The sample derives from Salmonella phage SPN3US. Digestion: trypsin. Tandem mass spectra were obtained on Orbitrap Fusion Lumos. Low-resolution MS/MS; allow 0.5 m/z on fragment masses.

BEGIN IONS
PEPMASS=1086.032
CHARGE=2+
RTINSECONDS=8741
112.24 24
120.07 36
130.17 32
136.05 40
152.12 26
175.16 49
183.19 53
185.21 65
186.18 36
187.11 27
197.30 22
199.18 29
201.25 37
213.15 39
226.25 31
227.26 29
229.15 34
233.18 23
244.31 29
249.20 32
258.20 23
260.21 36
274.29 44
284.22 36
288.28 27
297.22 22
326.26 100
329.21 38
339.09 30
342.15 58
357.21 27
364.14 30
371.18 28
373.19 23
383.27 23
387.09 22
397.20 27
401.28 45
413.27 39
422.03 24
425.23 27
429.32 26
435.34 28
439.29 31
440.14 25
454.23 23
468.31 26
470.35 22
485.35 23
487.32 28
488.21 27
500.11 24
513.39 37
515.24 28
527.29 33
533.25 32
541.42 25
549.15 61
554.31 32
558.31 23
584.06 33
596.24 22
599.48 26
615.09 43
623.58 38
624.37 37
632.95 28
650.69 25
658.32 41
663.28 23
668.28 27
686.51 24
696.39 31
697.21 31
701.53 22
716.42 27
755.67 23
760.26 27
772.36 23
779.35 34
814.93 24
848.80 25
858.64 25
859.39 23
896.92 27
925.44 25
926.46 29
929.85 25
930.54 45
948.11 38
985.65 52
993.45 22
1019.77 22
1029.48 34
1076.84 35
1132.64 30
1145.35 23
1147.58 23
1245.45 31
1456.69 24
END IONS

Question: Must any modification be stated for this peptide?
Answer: Yes, it bears cyclisation to pyroglutamate on the N-terminus.

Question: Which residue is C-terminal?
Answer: Arginine [R].

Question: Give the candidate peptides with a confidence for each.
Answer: (pyro)-QHDANFTELFGGVAGGLIADR (0.99)

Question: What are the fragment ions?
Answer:
- b1, 112.24
- imm. F, 120.07
- y1, 175.16
- b2, 249.20
- b3, 364.14
- b4, 435.34
- b5, 549.15
- y13^2, 623.58
- a6, 668.28
- b6, 696.39
- y7, 701.53
- y8, 772.36
- b7-18, 779.35
- b8, 926.46
- y11, 985.65
- precursor-18^2, 1076.84
- y12, 1132.64
- y13, 1245.45